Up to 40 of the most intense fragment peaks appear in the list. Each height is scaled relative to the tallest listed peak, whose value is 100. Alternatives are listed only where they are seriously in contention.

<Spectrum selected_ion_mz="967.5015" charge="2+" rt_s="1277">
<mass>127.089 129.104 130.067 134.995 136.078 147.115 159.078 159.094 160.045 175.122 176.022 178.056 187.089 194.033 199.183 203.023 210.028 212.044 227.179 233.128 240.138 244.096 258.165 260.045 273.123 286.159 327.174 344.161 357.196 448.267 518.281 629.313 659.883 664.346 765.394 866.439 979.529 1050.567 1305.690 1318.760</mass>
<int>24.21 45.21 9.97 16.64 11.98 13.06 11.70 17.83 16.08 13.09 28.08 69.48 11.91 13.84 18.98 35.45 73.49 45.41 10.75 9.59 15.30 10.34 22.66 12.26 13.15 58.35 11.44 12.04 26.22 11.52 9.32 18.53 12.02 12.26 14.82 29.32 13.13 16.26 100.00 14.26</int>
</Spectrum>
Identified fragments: 147.115 [y1 +K], 448.267 [y4 +MGL], 664.346 [y6 +SE], 765.394 [y7 +T], 866.439 [y8 +T], 979.529 [y9 +I], 1050.567 [y10 +A], 1305.690 [y13 +PSA], 286.159 [b2 +VW], 357.196 [b3 +A], 629.313 [b6 +SGQ], 129.104 [y1-H2O], 258.165 [a2], 273.123 [internal SGQ], 344.161 [internal ASGQ], 159.094 [imm(W)]
Sequence: VWASGQPSAAITTSEMGLK
Conf.: 90%
PTMs: none | Molecular formula: C84H136N22O28S | Monoisotopic mass: 1932.9615 Da | Mass error: +13.9 ppm | Share of listed intensity explained: 46% | Cleavages seen: 10 of 18 | Protein's organism: Mus musculus | Residues whose order the peaks leave open: V1-W2, S4-Q6, P7-A9, S14-E15, M16-L18

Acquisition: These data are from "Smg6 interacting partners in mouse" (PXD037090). Sample: Mus musculus. Recorded for this sample: material: testis lysate; treatment: immunoprecipitation with anti-SMG7. Proteins were proteolysed with trypsin. Recorded with HCD fragmentation (instrument: LTQ Orbitrap Elite).